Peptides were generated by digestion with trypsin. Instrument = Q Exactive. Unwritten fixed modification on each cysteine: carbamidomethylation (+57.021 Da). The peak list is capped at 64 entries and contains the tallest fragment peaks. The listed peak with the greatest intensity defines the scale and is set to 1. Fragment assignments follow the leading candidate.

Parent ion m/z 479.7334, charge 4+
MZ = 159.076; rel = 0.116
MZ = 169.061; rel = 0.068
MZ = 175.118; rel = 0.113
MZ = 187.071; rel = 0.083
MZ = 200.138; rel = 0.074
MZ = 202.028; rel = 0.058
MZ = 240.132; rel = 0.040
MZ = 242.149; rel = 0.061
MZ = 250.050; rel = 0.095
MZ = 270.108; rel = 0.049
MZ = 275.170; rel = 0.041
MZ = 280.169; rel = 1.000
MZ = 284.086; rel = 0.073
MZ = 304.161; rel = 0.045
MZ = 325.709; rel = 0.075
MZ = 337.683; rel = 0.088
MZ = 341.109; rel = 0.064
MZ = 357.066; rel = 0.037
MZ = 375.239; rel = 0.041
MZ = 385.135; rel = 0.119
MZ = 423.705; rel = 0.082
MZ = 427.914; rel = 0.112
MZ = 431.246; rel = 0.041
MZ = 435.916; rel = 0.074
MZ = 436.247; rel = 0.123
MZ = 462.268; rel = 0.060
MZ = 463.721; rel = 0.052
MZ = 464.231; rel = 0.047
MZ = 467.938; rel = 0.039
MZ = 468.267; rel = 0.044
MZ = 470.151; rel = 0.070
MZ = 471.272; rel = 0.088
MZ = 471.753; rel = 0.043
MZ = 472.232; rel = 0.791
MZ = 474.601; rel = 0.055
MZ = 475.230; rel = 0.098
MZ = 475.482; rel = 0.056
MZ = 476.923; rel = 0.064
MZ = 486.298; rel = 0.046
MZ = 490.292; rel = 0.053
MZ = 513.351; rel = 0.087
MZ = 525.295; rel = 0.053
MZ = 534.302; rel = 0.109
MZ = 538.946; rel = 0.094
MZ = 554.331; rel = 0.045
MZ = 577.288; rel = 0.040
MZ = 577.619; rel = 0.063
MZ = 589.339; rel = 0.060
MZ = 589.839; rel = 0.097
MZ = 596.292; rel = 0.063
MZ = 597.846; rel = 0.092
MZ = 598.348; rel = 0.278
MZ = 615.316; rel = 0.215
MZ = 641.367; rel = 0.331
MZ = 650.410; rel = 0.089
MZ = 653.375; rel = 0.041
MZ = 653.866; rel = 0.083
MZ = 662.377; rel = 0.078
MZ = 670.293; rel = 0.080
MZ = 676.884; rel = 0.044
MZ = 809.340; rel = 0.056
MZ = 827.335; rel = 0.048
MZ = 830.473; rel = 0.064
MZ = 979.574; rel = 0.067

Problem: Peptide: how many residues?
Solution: The peptide is 18 residues long.

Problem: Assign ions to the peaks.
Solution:
- 159.076: a(2)
- 169.061: b(2)-H2O
- 175.118: y(1)
- 187.071: b(2)
- 200.138: int(AK)
- 270.108: int(PGD)
- 280.169: y(4)++
- 284.086: b(3)-H2O
- 304.161: y(2)
- 337.683: y(5)++
- 341.109: b(4)-H2O
- 385.135: int(PGDD)
- 423.705: y(7)++
- 463.721: y(8)-NH3++
- 470.151: b(5)-H2O
- 472.232: y(8)++
- 475.230: precursor-H2O++++
- 475.482: precursor-NH3++++
- 476.923: y(13)+++
- 538.946: y(15)+++
- 577.288: y(16)+++
- 577.619: y(16)+++ M+1
- 596.292: y(17)+++
- 615.316: y(11)++
- 670.293: b(14)-H2O++

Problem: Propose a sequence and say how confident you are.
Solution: EGDGEAKSAKPGDDVRER, probability 0.99

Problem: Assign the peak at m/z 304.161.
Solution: m/z 304.161, ion y(2), the last 2 residues (ER), charge 1+.